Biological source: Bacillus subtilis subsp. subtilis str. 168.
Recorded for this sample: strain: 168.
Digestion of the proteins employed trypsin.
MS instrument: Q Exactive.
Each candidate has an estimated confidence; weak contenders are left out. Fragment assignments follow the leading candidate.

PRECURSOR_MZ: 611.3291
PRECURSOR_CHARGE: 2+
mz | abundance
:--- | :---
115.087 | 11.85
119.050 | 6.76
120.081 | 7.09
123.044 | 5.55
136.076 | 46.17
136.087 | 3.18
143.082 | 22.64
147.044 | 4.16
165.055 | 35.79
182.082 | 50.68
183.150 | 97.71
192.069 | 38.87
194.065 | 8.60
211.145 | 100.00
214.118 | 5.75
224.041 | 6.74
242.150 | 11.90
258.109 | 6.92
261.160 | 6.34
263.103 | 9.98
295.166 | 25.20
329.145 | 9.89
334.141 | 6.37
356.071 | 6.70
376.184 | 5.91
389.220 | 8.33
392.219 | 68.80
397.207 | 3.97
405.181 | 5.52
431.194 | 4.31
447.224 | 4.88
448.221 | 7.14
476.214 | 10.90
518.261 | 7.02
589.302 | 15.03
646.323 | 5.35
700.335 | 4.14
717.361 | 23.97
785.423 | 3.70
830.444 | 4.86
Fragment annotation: y1 +Y at 182.082, y2 +L at 295.166, y3 +P at 392.219, b2 +AA at 143.082, b3 +A at 214.118, b4 +D at 329.145, b5 +F at 476.214, b6 +L at 589.302, b7 +Q at 717.361, b8 +I at 830.444, b7-NH3 at 700.335, a2 at 115.087, a5 at 448.221, int. IP-CO at 183.150, int. IP at 211.145, int. LQ at 242.150, int. AAD at 258.109, int. FL at 261.160, int. DF at 263.103, int. ADF at 334.141, int. FLQ at 389.220, int. AADF at 405.181, int. ADFL at 447.224, imm(F) at 120.081, imm(Y) at 136.076
Hits:
1) AAADFLQIPLY (confidence 99%)
Modifications: none | Formula: C59H88N12O16 | Precursor mass error: -0.4 ppm | Share of listed intensity explained: 80% | Protein match: Enolase (eno, P37869) | Neutral mass: 1220.644 Da | Termini: one end was not made by the enzyme | Order not shown by the fragments: none